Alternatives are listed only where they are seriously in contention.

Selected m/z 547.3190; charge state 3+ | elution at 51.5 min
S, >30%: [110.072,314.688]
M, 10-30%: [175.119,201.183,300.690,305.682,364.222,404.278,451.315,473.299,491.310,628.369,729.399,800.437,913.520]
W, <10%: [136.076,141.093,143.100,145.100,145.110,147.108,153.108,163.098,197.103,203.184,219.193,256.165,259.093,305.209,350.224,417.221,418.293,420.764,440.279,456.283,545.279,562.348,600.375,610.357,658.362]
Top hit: (+304.21)-VSHVLAALQAGNR
Match probability: 0.99
Alternatives: none found
Modifications: an iTRAQ 8-plex tag on the N-terminus | Molecular formula: C64[13C]7H122N23[15N]O20 | Theoretical neutral mass: 1638.9472 Da | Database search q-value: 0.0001 | Taxon: Homo sapiens | Measured neutral mass: 1638.935 Da | Order not shown by the fragments: A10-N12
Identified fragments:
* 175.119 = y(1)
* 417.221 = y(4)
* 545.279 = y(5)
* 658.362 = y(6)
* 729.399 = y(7)
* 800.437 = y(8)
* 913.520 = y(9)
* 404.278 = b(1)
* 491.310 = b(2)
* 628.369 = b(3)
* 314.688 = b(3)²⁺
* 364.222 = b(4)²⁺
* 420.764 = b(5)²⁺
* 456.283 = b(6)²⁺
* 473.299 = b(2)-H2O
* 610.357 = b(3)-H2O
* 305.682 = b(3)-H2O²⁺
* 600.375 = a(3)
* 256.165 = int. LAA
* 110.072 = imm H

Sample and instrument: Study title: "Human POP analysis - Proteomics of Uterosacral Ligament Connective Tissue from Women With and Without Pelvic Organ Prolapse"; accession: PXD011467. Sample species: Homo sapiens. For digestion, trypsin was used. Recorded on Q Exactive.